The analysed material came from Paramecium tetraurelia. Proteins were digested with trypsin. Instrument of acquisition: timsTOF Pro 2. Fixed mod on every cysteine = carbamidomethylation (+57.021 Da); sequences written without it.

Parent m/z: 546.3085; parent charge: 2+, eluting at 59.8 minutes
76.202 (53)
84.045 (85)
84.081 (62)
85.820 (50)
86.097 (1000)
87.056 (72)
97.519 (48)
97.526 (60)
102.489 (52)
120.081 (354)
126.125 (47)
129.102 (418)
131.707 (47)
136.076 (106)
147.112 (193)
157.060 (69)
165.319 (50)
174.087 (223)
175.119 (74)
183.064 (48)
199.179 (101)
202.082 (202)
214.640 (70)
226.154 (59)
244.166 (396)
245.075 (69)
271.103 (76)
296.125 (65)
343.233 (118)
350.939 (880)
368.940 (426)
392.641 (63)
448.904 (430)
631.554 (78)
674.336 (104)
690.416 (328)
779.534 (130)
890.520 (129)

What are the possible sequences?
1. NSSIFSIVPK: near certain

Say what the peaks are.
- y1, 147.112
- y2, 244.166
- y3, 343.233
- y6, 690.416
- b2, 202.082
- y1-18, 129.102
- y2-18, 226.154
- b3-18, 271.103
- a1, 87.056
- a2, 174.087
- immonium K-17, 84.081
- immonium L/I, 86.097
- immonium F, 120.081